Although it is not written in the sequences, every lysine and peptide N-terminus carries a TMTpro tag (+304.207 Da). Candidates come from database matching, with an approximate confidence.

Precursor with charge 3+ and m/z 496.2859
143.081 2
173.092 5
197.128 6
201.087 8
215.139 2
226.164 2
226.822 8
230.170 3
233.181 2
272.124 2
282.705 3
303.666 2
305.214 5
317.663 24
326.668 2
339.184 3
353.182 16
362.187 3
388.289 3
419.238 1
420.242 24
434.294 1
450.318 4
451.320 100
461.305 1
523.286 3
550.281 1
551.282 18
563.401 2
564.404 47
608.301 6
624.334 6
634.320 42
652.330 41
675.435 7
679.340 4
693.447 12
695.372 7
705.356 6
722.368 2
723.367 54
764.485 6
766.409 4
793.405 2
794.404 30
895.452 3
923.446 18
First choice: DMTAAELK (prob. 99%)
Modifications: only the fixed ones
Formula: C52[13C]14H113N11[15N]4O20S
Precursor error: +0.0 ppm
Cleavages seen: 7 of 7
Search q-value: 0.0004
Order not fixed by the main ion series: none
Fragment matches: 143.081 = int AA | 173.092 = int TA | 201.087 = int AE | 226.164 = y1++ | 272.124 = int AAE | 282.705 = y2++ | 305.214 = whole tag | 420.242 = b1 | 434.294 = y1-NH3 | 451.320 = y1 | 523.286 = a2 | 551.282 = b2 | 564.404 = y2 | 624.334 = a3 | 634.320 = b3-H2O | 652.330 = b3 | 675.435 = y3-H2O | 693.447 = y3 | 695.372 = a4 | 705.356 = b4-H2O | 723.367 = b4 | 764.485 = y4 | 766.409 = a5 | 794.404 = b5 | 895.452 = a6 | 923.446 = b6

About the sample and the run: Cleavage enzyme: trypsin. For these measurements the instrument was Orbitrap Fusion Lumos.